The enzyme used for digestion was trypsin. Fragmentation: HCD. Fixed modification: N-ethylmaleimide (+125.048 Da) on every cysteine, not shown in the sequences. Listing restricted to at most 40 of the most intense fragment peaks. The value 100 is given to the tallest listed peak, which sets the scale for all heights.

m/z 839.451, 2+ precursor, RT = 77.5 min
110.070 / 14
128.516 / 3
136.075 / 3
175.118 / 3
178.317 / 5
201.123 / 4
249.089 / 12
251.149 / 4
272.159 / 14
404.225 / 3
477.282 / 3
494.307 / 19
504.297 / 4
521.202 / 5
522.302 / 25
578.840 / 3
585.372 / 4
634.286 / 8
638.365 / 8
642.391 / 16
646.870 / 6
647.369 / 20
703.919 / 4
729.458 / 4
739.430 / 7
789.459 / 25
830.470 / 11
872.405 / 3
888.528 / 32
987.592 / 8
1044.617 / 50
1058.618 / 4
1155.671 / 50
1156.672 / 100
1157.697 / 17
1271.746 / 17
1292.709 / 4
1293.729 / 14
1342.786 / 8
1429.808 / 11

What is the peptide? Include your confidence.
M(ox)TSANLGVVFGPTVLR
Conf.: 99%

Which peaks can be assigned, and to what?
- 1044.617: y10
- 888.528: y8
- 789.459: y7
- 494.307: y9++
- 1157.697: y11
- 1271.746: y12
- 642.391: y6
- 249.089: b2
- 1429.808: y14
- 634.286: b6
- 987.592: y9
- 1342.786: y13
- 521.202: b5
- 585.372: y5
- 201.123: int. TV
- 872.405: b9-NH3
- 175.118: y1